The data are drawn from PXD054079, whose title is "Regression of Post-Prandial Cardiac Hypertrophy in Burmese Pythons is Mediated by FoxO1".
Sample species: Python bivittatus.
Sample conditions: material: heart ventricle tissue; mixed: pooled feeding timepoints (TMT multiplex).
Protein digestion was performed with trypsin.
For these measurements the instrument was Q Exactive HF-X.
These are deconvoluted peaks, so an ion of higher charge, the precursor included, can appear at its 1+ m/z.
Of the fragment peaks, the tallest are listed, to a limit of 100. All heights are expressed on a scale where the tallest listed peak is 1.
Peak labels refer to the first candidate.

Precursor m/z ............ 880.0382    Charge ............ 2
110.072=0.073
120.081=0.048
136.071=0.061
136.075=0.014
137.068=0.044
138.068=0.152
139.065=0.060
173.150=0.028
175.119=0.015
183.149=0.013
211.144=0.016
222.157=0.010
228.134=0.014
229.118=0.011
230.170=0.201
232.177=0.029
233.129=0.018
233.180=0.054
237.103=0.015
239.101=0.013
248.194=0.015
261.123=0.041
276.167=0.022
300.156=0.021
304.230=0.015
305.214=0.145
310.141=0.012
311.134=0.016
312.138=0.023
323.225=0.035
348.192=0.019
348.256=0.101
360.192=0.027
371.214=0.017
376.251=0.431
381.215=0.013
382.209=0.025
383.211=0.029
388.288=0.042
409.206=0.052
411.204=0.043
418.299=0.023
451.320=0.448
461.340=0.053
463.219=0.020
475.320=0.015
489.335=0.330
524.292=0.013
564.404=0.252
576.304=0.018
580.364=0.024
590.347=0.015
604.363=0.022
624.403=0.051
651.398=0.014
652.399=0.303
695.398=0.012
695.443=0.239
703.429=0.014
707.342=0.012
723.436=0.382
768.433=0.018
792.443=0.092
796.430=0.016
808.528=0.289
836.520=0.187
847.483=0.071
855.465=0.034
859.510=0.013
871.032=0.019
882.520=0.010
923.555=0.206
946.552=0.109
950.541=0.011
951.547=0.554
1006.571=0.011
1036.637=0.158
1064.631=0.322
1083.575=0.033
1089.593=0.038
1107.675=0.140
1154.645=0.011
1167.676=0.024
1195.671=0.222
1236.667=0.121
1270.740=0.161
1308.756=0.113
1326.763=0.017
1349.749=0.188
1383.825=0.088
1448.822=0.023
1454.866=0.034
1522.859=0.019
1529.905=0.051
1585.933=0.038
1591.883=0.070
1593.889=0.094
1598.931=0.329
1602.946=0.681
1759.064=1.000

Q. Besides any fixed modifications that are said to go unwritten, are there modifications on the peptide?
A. Yes, the following: a TMTpro tag on the N-terminus and a TMTpro tag on K10.

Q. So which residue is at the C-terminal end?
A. Lysine (K)

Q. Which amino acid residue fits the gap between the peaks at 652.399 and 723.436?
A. Gap of 71.037 observed, consistent with residue mass 71.037 for alanine (A).

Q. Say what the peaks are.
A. p at 1759.064 | b6 at 951.547 | y1 at 451.320 | b1 at 376.251 | b4 at 723.436 | b2 at 489.335 | b7 at 1064.631 | b3 at 652.399 | y4 at 808.528 | y2 at 564.404 | y3 at 695.443 | b8 at 1195.671 | y5 at 923.555 | b5 at 836.520 | y8 at 1270.740 | y6 at 1036.637 | intact tag at 305.214 | y7 at 1107.675 | b9 at 1308.756 | a1 at 348.256 | y9 at 1383.825 | a2 at 461.340 | a3 at 624.403 | a8 at 1167.676 | int. AID at 300.156 | int. YAID at 463.219 | int. LYA at 348.192 | p-H2O^2 at 871.032 | immonium Y at 136.075 | int. ID at 229.118

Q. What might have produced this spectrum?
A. [TMTpro]-ALYAIDLMLK[TMTpro] (0.99)